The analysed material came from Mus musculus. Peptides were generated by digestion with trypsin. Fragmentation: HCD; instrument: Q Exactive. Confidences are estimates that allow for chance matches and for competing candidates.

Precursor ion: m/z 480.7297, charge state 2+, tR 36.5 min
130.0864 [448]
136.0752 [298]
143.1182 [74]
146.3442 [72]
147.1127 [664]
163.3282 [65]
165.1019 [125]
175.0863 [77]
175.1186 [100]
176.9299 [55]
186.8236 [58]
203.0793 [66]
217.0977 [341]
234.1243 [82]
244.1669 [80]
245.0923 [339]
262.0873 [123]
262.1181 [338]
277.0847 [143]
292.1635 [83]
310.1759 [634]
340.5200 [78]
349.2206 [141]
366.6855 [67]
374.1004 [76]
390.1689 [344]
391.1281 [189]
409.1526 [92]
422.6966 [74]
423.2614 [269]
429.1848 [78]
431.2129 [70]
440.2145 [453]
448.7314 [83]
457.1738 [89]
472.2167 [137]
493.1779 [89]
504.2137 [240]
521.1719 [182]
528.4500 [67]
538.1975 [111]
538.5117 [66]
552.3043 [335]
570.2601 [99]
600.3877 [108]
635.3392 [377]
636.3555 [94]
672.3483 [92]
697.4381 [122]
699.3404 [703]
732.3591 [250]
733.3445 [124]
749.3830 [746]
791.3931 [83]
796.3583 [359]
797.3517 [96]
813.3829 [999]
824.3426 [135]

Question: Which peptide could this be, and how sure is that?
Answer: FNM(ox)ELYK
P(correct): 99%

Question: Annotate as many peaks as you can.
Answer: 130.0864 is y1-NH3, 136.0752 is Y immonium, 147.1127 is y1, 234.1243 is a2, 245.0923 is b2-NH3, 262.0873 is internal NM(ox), 262.1181 is b2, 277.0847 is internal M(ox)E, 292.1635 is y2-H2O, 310.1759 is y2, 390.1689 is internal M(ox)EL, 391.1281 is internal NM(ox)E, 409.1526 is b3, 423.2614 is y3, 448.7314 is precursor-CH4SO++, 472.2167 is precursor-NH3++, 504.2137 is internal NM(ox)EL, 521.1719 is b4-NH3, 538.1975 is b4, 552.3043 is y4, 635.3392 is y5-CH4SO, 699.3404 is y5, 749.3830 is y6-CH4SO, 796.3583 is y6-NH3, 813.3829 is y6

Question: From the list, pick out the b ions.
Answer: b2, b3 and b4.